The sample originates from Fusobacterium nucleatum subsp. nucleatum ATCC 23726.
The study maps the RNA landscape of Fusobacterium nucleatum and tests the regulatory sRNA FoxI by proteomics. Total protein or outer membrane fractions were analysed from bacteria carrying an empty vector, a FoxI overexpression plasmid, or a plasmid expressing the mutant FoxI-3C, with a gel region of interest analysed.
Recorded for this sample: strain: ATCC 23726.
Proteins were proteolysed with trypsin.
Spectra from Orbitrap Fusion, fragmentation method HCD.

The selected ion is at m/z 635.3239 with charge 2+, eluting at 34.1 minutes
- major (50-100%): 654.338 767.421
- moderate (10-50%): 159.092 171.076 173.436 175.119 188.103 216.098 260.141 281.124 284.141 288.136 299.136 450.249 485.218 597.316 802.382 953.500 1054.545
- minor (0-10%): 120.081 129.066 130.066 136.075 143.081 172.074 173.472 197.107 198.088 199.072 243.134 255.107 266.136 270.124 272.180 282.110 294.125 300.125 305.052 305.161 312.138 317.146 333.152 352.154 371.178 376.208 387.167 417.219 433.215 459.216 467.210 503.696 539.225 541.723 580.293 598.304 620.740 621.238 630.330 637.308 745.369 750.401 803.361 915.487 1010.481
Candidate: NTTWIGFGAFR
Match confidence: high
Mods: none
Monoisotopic mass: 1268.6302 Da
Mass error: +2.4 ppm
Share of listed intensity explained: 66%
Bonds covered: 7 of 10
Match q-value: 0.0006
Measured neutral mass: 1268.633 Da
Assignments:
imm. F: 120.081
internal GA: 129.066
imm. W: 159.092
y1: 175.119
a2: 188.103
b2-H2O: 198.088
b2-NH3: 199.072
b2: 216.098
internal TW-CO: 260.141
internal TW-H2O: 270.124
internal TW: 288.136
b3-H2O: 299.136
y2-NH3: 305.161
b3: 317.146
y4: 450.249
b4-H2O: 485.218
y5-NH3: 580.293
y5: 597.316
b5-H2O: 598.304
y6-NH3: 637.308
y6: 654.338
y7-NH3: 750.401
y7: 767.421
y8: 953.500
y9: 1054.545